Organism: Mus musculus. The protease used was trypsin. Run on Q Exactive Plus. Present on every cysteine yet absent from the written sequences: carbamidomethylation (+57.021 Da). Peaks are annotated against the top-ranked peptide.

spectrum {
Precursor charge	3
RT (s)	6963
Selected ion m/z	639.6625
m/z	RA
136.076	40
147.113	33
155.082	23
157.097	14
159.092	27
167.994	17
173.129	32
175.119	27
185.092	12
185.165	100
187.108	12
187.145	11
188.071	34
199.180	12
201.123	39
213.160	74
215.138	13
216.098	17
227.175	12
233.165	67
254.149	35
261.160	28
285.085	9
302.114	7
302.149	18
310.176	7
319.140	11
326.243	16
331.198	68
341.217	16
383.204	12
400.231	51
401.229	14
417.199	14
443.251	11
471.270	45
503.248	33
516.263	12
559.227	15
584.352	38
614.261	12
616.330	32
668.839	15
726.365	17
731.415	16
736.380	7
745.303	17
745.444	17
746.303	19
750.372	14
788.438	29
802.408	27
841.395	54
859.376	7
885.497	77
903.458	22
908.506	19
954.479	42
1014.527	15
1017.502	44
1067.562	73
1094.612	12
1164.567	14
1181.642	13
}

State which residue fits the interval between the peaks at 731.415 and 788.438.
A residue mass of 57.021, that of glycine (G), matches the observed gap of 57.023.

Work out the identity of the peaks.
y9 (885.497); y4 (400.231); y5 (471.270); y6 (584.352); y8 (788.438); y1 (175.119); PGF internal (302.149); y7 (731.415); y10 (1014.527); b4 (417.199); b5 (516.263); y4-NH3 (383.204); y9²⁺ (443.251)

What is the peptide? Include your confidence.
TSLDVSNSVEPGFLAPGAR
Chance of being right: 99%
Lower-ranked matches: -
Probable second peptide in the scan: IVLLDSSLEYK (2+, m/z 640.36): y1 (147.113); b2 (213.160); y2 (310.176); b3 (326.243); y6 (726.365); y7 (841.395); y8 (954.479); y9 (1067.562)